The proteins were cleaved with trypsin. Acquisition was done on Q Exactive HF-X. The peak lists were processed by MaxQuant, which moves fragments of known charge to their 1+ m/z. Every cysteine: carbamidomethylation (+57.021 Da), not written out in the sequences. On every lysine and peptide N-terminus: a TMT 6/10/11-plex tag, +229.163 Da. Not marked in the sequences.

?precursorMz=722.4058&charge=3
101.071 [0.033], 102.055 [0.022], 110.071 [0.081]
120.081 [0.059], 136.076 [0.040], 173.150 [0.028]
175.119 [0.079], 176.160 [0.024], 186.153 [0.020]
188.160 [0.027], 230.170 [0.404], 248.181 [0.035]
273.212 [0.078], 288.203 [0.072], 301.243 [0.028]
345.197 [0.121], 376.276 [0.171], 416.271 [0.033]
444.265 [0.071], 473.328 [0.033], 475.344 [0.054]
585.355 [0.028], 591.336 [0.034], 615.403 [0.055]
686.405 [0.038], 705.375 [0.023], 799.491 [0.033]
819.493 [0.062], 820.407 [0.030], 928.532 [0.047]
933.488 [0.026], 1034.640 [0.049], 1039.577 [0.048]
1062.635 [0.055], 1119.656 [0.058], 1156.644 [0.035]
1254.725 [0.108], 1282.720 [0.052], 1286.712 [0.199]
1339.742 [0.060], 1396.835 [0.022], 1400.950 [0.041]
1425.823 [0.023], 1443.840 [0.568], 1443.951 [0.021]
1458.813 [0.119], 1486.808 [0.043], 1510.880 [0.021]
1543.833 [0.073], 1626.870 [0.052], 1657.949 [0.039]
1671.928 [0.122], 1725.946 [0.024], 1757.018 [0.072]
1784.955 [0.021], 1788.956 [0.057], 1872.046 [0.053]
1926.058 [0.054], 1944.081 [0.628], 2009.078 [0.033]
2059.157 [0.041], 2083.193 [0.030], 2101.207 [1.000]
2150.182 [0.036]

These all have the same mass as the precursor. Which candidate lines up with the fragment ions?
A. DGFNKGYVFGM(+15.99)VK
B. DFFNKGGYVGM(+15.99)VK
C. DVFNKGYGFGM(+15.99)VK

Answer: C

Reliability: 99%
Annotated peaks:
mz,ion
120.081,Imm-F
136.076,Imm-Y
230.170,whole tag
345.197,b1
376.276,y1
416.271,a2
444.265,b2
475.344,y2
591.336,b3
615.403,y4-64
705.375,b4
819.493,y6-64
1034.640,a5
1039.577,y8-64
1062.635,b5
1119.656,b6
1254.725,a7
1282.720,b7
1339.742,b8
1396.835,y9-64
1458.813,a9
1486.808,b9
1510.880,y10-64
1543.833,b10
1626.870,b11-64
1657.949,y11-64
1725.946,b12-64
1757.018,y12-64